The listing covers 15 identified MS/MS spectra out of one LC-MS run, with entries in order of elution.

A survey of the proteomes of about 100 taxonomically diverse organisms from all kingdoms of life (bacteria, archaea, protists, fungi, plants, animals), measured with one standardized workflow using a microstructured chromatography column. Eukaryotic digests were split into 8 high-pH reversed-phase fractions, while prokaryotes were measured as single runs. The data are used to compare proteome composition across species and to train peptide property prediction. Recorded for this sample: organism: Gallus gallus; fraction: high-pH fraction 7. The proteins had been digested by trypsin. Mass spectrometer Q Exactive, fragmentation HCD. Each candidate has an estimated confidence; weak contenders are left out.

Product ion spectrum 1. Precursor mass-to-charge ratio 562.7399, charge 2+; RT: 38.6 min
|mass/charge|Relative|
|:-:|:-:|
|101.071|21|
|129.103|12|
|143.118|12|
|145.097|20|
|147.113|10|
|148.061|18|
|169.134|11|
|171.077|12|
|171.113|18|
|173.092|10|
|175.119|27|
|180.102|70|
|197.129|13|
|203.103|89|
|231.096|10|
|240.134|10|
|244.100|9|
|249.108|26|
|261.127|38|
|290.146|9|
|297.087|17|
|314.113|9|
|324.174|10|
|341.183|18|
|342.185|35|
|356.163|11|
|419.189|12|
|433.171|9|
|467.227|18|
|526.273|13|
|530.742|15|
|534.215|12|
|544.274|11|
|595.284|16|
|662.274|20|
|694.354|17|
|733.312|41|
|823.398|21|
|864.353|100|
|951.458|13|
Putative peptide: LM[Oxidation]MAQDEDR
Confidence: 99%
Modifications: oxidation on M2; Bond coverage: 7 of 8; Observed mass: 1123.465 Da; Order not fixed by the main ion series: L1-M2
Annotation: {"y1": 175.119, "y2": 290.146, "y3": 419.189, "y4": 534.215, "y5": 662.274, "y6": 733.312, "y7": 864.353, "b2": 261.127, "b2-64": 197.129, "p-64(2+)": 530.742, "immonium Q": 101.071}
Apparently also in the isolation window: TAQEVEQYR (2+, m/z 562.27): b2 173.092, y4 595.284, y5 694.354, y6 823.398, y7 951.458

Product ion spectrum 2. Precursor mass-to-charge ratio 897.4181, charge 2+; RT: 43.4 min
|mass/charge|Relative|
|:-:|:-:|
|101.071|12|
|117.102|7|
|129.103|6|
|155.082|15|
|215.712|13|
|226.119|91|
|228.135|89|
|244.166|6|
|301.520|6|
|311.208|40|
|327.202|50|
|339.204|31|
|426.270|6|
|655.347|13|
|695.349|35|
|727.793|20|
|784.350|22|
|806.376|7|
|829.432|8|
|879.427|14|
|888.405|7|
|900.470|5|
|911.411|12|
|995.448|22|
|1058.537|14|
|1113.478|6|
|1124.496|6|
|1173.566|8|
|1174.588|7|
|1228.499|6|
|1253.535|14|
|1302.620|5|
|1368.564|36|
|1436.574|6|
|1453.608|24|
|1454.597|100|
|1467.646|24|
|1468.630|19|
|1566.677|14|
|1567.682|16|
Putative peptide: VQVVDEEGDQPHQEGK
Confidence: 90%
Modifications: none; Bond coverage: 7 of 15; Observed mass: 1792.822 Da; Order not fixed by the main ion series: V1-Q2, G8-Q10, P11-K16
Annotation: {"y6": 695.349, "y9": 995.448, "y10": 1124.496, "y11": 1253.535, "y12": 1368.564, "y13": 1467.646, "b2": 228.135, "b3": 327.202, "b4": 426.270, "y1-18": 129.103, "y7-17": 806.376, "p-18(2+)": 888.405, "immonium Q": 101.071}

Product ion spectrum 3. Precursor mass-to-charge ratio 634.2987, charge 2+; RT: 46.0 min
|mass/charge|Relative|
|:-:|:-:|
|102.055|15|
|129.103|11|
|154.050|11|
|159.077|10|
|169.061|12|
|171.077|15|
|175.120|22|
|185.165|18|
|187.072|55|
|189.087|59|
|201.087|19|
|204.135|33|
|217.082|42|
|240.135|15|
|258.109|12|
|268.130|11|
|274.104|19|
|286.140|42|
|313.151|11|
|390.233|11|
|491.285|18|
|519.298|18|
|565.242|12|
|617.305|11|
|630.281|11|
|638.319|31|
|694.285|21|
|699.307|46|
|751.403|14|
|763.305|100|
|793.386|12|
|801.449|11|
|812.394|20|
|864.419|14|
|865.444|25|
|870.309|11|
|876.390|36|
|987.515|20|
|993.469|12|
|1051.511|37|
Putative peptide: SEGENIM[Oxidation]TSVGK
Confidence: 90%
Modifications: oxidation on M7; Bond coverage: 8 of 11; Observed mass: 1266.583 Da; Order not fixed by the main ion series: S1-E2, S9-V10, G11-K12
Annotation: {"y2": 204.135, "y4": 390.233, "y5": 491.285, "y6": 638.319, "y7": 751.403, "y8": 865.444, "y10": 1051.511, "b2": 217.082, "b3": 274.104, "y1-18": 129.103, "y8-64": 801.449, "y10-64": 987.515, "a2": 189.087, "immonium E": 102.055}

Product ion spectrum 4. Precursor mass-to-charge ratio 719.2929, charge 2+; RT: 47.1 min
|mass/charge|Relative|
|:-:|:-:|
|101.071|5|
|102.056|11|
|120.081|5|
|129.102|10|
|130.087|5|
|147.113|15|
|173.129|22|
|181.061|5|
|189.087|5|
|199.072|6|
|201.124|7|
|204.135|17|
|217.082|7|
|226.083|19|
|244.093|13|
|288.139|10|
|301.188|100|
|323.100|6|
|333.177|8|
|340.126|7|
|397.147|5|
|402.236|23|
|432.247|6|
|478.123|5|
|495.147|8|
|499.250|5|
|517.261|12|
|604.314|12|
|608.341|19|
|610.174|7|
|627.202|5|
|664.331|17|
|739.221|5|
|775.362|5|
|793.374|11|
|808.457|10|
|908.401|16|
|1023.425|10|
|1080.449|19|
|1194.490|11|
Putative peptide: ENNGDDEFDTPGK
Confidence: 99%
Modifications: none; Bond coverage: 11 of 12; Observed mass: 1436.571 Da; Order not fixed by the main ion series: E1-N2
Annotation: {"y1": 147.113, "y2": 204.135, "y3": 301.188, "y4": 402.236, "y5": 517.261, "y6": 664.331, "y7": 793.374, "y8": 908.401, "y9": 1023.425, "y10": 1080.449, "y11": 1194.490, "b2": 244.093, "y1-18": 129.102, "y1-17": 130.087, "y5-18": 499.250, "y7-18": 775.362, "b2-18": 226.083, "b3-18": 340.126, "b4-18": 397.147, "b6-18": 627.202, "a1": 102.056, "internal DT-28": 189.087, "internal DT-18": 199.072, "internal DT": 217.082, "immonium F": 120.081}

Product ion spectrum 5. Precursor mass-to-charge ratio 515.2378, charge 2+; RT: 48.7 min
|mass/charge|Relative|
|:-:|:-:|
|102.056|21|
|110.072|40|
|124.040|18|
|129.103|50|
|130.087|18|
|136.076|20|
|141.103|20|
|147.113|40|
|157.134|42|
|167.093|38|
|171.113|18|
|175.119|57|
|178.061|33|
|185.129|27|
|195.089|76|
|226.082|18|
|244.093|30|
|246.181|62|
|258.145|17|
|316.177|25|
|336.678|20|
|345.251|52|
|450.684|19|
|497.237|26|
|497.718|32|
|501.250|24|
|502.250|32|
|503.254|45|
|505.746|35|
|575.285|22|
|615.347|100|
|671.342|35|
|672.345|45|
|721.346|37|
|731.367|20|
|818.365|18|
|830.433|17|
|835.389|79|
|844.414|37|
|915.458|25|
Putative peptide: GHNSWLC[Carbamidomethyl]R
Confidence: 90%
Modifications: carbamidomethylation on C7; Bond coverage: 3 of 7; Observed mass: 1028.461 Da; Order not fixed by the main ion series: G1-H2, S4-C7
Annotation: {"y1": 175.119, "y5": 721.346, "y6": 835.389, "b2": 195.089, "y6-17": 818.365, "a2": 167.093, "immonium H": 110.072}

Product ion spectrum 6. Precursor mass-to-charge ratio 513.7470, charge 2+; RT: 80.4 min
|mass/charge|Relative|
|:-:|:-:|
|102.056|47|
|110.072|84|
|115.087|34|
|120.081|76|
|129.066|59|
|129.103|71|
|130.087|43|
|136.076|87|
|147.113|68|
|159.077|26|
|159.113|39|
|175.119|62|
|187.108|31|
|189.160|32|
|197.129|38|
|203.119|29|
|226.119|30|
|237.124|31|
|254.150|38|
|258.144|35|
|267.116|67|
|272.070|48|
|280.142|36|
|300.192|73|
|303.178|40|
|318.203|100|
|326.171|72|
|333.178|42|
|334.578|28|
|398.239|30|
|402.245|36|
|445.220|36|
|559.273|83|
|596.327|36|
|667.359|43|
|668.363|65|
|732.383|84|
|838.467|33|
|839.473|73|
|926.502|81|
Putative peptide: M[Oxidation]FGC[Carbamidomethyl]LVAGR
Confidence: 98%
Modifications: oxidation on M1 and carbamidomethylation on C4; Bond coverage: 4 of 8; Observed mass: 1025.479 Da; Order not fixed by the main ion series: M1-F2, G3-L5, A7-G8
Annotation: {"y1": 175.119, "y3": 303.178, "y4": 402.245, "y7": 732.383, "a2": 267.116, "immonium F": 120.081}

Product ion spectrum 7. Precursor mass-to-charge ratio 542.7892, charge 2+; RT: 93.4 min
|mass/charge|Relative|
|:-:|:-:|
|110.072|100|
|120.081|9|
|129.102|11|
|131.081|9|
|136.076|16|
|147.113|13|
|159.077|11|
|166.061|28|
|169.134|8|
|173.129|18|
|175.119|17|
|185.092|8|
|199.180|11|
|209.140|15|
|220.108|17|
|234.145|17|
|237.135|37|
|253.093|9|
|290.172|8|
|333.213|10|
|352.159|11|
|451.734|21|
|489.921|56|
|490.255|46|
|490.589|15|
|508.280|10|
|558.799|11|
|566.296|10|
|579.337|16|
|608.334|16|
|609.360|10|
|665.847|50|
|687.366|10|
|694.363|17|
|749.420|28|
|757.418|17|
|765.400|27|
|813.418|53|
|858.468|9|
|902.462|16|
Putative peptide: ASIGM[Oxidation]YLVSK
Confidence: 99%
Modifications: oxidation on M5; Bond coverage: 6 of 9; Observed mass: 1083.564 Da; Order not fixed by the main ion series: A1-S2, G4-M5, Y6-L7
Annotation: {"y1": 147.113, "y2": 234.145, "y3": 333.213, "y5": 609.360, "y7": 813.418, "b2": 159.077, "y1-18": 129.102, "y7-64": 749.420, "a2": 131.081, "immonium Y": 136.076}

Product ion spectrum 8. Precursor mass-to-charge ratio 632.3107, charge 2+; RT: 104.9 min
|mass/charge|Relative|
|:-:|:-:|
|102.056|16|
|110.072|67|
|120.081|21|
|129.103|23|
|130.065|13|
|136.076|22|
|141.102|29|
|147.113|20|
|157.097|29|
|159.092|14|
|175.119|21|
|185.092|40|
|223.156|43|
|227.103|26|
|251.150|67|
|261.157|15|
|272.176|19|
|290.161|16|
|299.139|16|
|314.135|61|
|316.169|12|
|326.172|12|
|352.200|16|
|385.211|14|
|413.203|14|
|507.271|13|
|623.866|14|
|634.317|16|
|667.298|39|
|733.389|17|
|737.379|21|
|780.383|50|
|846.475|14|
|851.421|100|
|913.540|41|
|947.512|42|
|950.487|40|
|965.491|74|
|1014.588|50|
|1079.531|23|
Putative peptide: SPEVALC[Carbamidomethyl]FANR
Confidence: 99%
Modifications: carbamidomethylation on C7; Bond coverage: 7 of 10; Observed mass: 1262.607 Da; Order not fixed by the main ion series: S1-P2, F8-N10
Annotation: {"y1": 175.119, "y4": 507.271, "y5": 667.298, "y6": 780.383, "y7": 851.421, "y8": 950.487, "y9": 1079.531, "b2": 185.092, "b3": 314.135, "b4": 413.203, "a2": 157.097, "a4": 385.211, "internal PEV": 326.172, "immonium E": 102.056, "immonium F": 120.081}
Apparently also in the isolation window: HLTPVTLELGGK (2+, m/z 632.87): y1 147.113, b2 251.150, y3 261.157, b3 352.200, y9 913.540, y10 1014.588

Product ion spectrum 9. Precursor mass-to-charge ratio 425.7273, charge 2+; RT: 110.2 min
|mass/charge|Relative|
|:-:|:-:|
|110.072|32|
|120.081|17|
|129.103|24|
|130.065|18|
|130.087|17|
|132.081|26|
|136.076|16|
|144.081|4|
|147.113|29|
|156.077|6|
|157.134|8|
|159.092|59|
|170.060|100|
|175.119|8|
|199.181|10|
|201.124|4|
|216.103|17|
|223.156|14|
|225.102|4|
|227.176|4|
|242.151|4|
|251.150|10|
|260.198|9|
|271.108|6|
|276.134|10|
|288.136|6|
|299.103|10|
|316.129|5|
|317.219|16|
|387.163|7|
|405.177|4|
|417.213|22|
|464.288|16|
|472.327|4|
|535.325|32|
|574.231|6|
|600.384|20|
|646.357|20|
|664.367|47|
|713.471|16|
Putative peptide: WEAFGLK
Confidence: 99%
Modifications: none; Bond coverage: 6 of 6; Observed mass: 849.440 Da; Order not fixed by the main ion series: none
Annotation: {"y1": 147.113, "y2": 260.198, "y3": 317.219, "y4": 464.288, "y5": 535.325, "y6": 664.367, "b2": 316.129, "b3": 387.163, "y1-18": 129.103, "y1-17": 130.087, "y6-18": 646.357, "a2": 288.136, "p-17(2+)": 417.213, "internal AFG": 276.134, "internal EAFG": 405.177, "immonium F": 120.081, "immonium W": 159.092}

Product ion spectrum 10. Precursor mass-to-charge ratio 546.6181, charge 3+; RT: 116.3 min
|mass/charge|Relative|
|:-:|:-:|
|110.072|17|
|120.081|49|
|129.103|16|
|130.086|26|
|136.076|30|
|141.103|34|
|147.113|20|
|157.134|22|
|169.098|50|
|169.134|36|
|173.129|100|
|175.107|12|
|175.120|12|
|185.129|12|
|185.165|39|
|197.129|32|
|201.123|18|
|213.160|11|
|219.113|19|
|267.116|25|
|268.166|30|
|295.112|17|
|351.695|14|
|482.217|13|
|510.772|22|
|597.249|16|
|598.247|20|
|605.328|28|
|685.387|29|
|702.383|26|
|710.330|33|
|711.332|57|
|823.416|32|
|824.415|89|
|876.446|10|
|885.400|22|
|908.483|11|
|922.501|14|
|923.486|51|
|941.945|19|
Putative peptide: TTPTFTLSSPPPYTK
Confidence: 90%
Modifications: none; Bond coverage: 4 of 14; Observed mass: 1636.832 Da; Order not fixed by the main ion series: T1-L7, P11-T14
Annotation: {"y1": 147.113, "y5": 605.328, "y6": 702.383, "y6(2+)": 351.695, "y8": 876.446, "y1-18": 129.103, "y1-17": 130.086, "a2": 175.107, "immonium F": 120.081, "immonium Y": 136.076}
Apparently also in the isolation window: APVIIDC[Carbamidomethyl]FR (2+, m/z 545.79): b2 169.098, y1 175.120, b3 268.166, y3 482.217, y4 597.249, y5 710.330, y6 823.416

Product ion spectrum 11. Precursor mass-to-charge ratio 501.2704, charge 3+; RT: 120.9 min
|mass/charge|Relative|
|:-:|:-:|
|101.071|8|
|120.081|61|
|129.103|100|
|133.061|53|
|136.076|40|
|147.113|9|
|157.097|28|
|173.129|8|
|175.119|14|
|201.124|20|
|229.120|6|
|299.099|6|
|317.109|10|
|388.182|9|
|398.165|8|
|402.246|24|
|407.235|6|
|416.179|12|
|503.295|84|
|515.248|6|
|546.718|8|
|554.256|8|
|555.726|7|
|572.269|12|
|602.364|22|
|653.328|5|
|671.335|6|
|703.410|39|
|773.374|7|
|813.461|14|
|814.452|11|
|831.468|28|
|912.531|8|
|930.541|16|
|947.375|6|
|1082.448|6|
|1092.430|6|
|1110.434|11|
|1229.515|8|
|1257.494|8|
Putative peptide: GVGGSDVVQTVTGGLR
Confidence: 99%
Modifications: none; Bond coverage: 8 of 15; Observed mass: 1500.789 Da; Order not fixed by the main ion series: G1-V2, G3-V7, G13-L15
Annotation: {"y1": 175.119, "y4": 402.246, "y5": 503.295, "y6": 602.364, "y7": 703.410, "y8": 831.468, "y9": 930.541, "b2": 157.097, "b7": 572.269, "b8": 671.335, "y8-18": 813.461, "y8-18(2+)": 407.235, "y9-18": 912.531, "b7-18": 554.256, "b8-18": 653.328, "a2": 129.103, "internal TV-28": 173.129, "internal TV": 201.124, "internal GGSD": 317.109, "immonium Q": 101.071}

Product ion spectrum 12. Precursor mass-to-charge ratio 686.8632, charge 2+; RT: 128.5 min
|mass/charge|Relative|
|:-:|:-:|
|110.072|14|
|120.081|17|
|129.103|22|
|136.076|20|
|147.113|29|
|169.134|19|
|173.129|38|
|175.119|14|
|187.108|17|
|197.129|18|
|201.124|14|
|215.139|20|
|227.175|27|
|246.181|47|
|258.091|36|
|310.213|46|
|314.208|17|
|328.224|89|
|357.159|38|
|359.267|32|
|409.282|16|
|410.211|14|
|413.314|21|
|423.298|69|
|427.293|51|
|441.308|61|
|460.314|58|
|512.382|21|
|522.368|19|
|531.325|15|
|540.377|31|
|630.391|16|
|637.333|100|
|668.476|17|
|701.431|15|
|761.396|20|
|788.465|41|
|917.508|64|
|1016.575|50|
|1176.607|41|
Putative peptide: VPC[Carbamidomethyl]VESAVTALAR
Confidence: 99%
Modifications: carbamidomethylation on C3; Bond coverage: 9 of 12; Observed mass: 1371.712 Da; Order not fixed by the main ion series: T9-A12
Annotation: {"y1": 175.119, "y5": 531.325, "y6": 630.391, "y7": 701.431, "y8": 788.465, "y9": 917.508, "y10": 1016.575, "y11": 1176.607, "y12(2+)": 637.333, "b2": 197.129, "b3": 357.159, "a2": 169.134}

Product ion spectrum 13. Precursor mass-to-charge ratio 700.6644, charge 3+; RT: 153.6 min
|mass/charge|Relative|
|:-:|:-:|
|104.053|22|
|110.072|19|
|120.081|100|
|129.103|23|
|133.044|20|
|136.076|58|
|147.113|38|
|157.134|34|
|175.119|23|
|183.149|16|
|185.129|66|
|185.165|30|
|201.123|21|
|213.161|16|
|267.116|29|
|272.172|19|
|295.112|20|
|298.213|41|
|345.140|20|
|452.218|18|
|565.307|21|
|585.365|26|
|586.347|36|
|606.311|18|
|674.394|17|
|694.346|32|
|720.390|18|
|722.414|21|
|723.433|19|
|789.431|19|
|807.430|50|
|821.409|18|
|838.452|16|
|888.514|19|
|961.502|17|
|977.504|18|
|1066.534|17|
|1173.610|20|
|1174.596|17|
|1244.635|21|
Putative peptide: MYLNGPQETC[Carbamidomethyl]VLELSSMK
Confidence: 90%
Modifications: carbamidomethylation on C10; Bond coverage: 7 of 17; Observed mass: 2098.971 Da; Order not fixed by the main ion series: M1-Y2, L3-T9, C10-V11, S15-M17
Annotation: {"y1": 147.113, "y4": 452.218, "y5": 565.307, "y6": 694.346, "y7": 807.430, "y9": 1066.534, "b2": 295.112, "y1-18": 129.103, "a2": 267.116, "immonium M": 104.053, "immonium C(cam)": 133.044, "immonium Y": 136.076}

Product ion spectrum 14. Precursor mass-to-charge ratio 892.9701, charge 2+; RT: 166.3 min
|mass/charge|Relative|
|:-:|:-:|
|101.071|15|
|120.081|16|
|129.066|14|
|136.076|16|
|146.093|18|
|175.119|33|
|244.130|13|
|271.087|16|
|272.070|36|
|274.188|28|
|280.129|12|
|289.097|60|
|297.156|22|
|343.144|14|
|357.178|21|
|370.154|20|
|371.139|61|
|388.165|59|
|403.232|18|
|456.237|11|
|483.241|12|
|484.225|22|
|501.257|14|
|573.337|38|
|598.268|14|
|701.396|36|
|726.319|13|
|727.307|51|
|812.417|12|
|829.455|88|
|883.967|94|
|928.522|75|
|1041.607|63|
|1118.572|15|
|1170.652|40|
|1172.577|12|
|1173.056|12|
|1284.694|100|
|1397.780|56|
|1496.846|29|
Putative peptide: QC[Carbamidomethyl]VINELVQQGLEVR
Confidence: 99%
Modifications: carbamidomethylation on C2; Bond coverage: 12 of 14; Observed mass: 1783.926 Da; Order not fixed by the main ion series: Q1-C2, G11-L12
Annotation: {"y1": 175.119, "y2": 274.188, "y3": 403.232, "y5": 573.337, "y6": 701.396, "y7": 829.455, "y8": 928.522, "y9": 1041.607, "y10": 1170.652, "y11": 1284.694, "y12": 1397.780, "y13": 1496.846, "b2": 289.097, "b3": 388.165, "b2-18": 271.087, "b2-17": 272.070, "b3-18": 370.154, "b3-17": 371.139, "b4-18": 483.241, "b4-17": 484.225, "b5-17": 598.268, "b6-18": 726.319, "b6-17": 727.307, "a1": 101.071, "p-18(2+)": 883.967, "internal INE": 357.178}

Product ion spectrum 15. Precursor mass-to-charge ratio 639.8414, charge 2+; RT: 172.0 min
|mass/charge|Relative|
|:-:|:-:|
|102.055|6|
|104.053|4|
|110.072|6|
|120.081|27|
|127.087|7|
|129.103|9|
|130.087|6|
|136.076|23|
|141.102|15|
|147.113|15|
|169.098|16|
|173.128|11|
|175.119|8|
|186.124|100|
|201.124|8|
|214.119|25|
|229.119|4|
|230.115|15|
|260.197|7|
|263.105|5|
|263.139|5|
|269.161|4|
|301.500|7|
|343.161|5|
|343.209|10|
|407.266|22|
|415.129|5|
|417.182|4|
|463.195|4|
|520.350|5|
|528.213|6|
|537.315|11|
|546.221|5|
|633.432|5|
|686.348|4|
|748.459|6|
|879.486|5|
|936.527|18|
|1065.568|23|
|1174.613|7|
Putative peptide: NVEGMDLIFLK
Confidence: 99%
Modifications: none; Bond coverage: 8 of 10; Observed mass: 1277.668 Da; Order not fixed by the main ion series: N1-V2, G4-M5
Annotation: {"y1": 147.113, "y2": 260.197, "y3": 407.266, "y4": 520.350, "y5": 633.432, "y6": 748.459, "y8": 936.527, "y9": 1065.568, "b2": 214.119, "b3": 343.161, "y1-18": 129.103, "y1-17": 130.087, "a2": 186.124, "internal VE-28": 201.124, "internal VE": 229.119, "internal VEGM": 417.182, "immonium E": 102.055, "immonium M": 104.053, "immonium F": 120.081}